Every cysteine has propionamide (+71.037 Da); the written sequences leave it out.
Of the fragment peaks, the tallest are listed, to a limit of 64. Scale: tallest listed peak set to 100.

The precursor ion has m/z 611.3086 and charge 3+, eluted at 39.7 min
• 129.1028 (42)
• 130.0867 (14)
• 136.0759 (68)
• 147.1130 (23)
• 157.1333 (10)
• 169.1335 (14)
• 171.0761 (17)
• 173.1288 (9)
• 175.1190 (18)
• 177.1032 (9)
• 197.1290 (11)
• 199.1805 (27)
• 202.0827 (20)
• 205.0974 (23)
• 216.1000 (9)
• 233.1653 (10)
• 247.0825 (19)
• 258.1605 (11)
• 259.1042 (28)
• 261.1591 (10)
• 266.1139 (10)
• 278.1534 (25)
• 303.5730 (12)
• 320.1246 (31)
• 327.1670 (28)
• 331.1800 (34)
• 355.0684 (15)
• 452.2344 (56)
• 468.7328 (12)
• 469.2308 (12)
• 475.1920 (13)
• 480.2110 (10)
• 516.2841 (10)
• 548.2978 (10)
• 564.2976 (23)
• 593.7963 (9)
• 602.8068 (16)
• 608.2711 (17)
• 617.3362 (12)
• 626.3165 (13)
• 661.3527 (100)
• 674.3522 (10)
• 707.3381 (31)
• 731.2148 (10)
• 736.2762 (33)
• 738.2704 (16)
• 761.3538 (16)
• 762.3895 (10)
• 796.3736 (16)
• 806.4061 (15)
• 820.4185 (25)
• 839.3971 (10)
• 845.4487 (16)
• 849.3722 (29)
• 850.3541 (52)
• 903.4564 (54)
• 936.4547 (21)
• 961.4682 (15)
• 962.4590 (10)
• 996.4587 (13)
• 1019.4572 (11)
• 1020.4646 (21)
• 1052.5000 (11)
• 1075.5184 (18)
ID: KFLDTSQYSTPGSSSVK (0.90)
Modifications: none
Chemical formula: C80H126N20O29
Calculated monoisotopic mass: 1830.9000 Da
Error: +2.2 ppm
Protein's organism: Bos taurus
Measured neutral mass: 1830.904 Da
Order not fixed by the main ion series: K1-Q7, Y8-S9, G12-V16
Ion assignments:
• 129.1028 (42) "y1-H2O"
• 130.0867 (14) "y1-NH3"
• 136.0759 (68) "imm Y"
• 147.1130 (23) "y1"
• 157.1333 (10) "n/a"
• 169.1335 (14) "n/a"
• 171.0761 (17) "n/a"
• 173.1288 (9) "n/a"
• 175.1190 (18) "n/a"
• 177.1032 (9) "n/a"
• 197.1290 (11) "n/a"
• 199.1805 (27) "n/a"
• 202.0827 (20) "n/a"
• 205.0974 (23) "n/a"
• 216.1000 (9) "n/a"
• 233.1653 (10) "n/a"
• 247.0825 (19) "n/a"
• 258.1605 (11) "b2-H2O"
• 259.1042 (28) "n/a"
• 261.1591 (10) "n/a"
• 266.1139 (10) "n/a"
• 278.1534 (25) "n/a"
• 303.5730 (12) "n/a"
• 320.1246 (31) "n/a"
• 327.1670 (28) "n/a"
• 331.1800 (34) "y7++"
• 355.0684 (15) "n/a"
• 452.2344 (56) "n/a"
• 468.7328 (12) "n/a"
• 469.2308 (12) "n/a"
• 475.1920 (13) "n/a"
• 480.2110 (10) "n/a"
• 516.2841 (10) "n/a"
• 548.2978 (10) "n/a"
• 564.2976 (23) "y6"
• 593.7963 (9) "n/a"
• 602.8068 (16) "n/a"
• 608.2711 (17) "n/a"
• 617.3362 (12) "n/a"
• 626.3165 (13) "n/a"
• 661.3527 (100) "y7"
• 674.3522 (10) "b6-H2O"
• 707.3381 (31) "n/a"
• 731.2148 (10) "n/a"
• 736.2762 (33) "n/a"
• 738.2704 (16) "n/a"
• 761.3538 (16) "n/a"
• 762.3895 (10) "y8"
• 796.3736 (16) "n/a"
• 806.4061 (15) "n/a"
• 820.4185 (25) "b7"
• 839.3971 (10) "n/a"
• 845.4487 (16) "n/a"
• 849.3722 (29) "n/a"
• 850.3541 (52) "n/a"
• 903.4564 (54) "n/a"
• 936.4547 (21) "n/a"
• 961.4682 (15) "n/a"
• 962.4590 (10) "n/a"
• 996.4587 (13) "n/a"
• 1019.4572 (11) "n/a"
• 1020.4646 (21) "n/a"
• 1052.5000 (11) "b9-H2O"
• 1075.5184 (18) "n/a"
Probably co-isolated: FGDPVVQSDMK [z=2] - b2 = 205.0974 | y2 = 278.1534 | b3 = 320.1246 | y4 = 480.2110 | y5 = 608.2711 | y6 = 707.3381 | y7 = 806.4061 | y8 = 903.4564

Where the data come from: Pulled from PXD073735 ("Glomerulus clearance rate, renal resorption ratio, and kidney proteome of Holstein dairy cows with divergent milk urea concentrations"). The sample was obtained from Bos taurus. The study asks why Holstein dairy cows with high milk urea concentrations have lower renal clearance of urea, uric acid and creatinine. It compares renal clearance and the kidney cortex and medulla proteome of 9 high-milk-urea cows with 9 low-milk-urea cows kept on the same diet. The sample: strain: German Holstein; material: kidney cortex and medulla; medium: total mixed ration, 15% crude protein. Cleaved with trypsin. Tandem mass spectra were obtained on Q Exactive HF.